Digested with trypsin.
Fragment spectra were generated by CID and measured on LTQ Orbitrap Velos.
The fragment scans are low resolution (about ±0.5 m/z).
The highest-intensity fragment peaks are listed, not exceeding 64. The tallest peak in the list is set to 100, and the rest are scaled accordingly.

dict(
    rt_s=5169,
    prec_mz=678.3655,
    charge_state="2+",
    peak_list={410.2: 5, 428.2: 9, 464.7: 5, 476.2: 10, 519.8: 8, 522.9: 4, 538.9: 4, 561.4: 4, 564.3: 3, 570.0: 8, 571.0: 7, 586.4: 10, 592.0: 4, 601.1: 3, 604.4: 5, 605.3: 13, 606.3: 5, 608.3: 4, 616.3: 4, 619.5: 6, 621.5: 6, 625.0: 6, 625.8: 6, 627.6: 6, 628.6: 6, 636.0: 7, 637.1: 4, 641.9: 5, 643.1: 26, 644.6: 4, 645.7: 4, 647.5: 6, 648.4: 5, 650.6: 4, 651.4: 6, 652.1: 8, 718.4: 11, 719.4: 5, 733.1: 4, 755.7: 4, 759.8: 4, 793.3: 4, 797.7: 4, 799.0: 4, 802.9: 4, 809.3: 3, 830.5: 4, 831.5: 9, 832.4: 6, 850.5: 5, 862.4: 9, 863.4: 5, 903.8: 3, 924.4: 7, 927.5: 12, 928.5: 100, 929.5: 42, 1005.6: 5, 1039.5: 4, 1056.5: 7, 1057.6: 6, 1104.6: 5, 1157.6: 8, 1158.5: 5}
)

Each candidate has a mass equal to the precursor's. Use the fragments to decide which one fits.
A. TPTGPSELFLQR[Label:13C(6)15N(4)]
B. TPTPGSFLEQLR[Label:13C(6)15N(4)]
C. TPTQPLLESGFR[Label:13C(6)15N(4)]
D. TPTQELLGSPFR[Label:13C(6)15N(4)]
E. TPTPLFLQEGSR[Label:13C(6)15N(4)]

It's C: TPTQPLLESGFR[Label:13C(6)15N(4)].

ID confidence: 0.99
Peak labels: y8 = 928.5, y8 13C = 929.5, y5 = 605.3, y6 = 718.4, y4 = 476.2, b4 = 428.2, y7 = 831.5, b8-H2O = 862.4, y9-H2O^2 = 519.8, y10 = 1157.6, y9 = 1056.5, y9 13C = 1057.6, y5 13C = 606.3, b4-H2O = 410.2, y6 13C = 719.4, y10 13C = 1158.5, y9-NH3 = 1039.5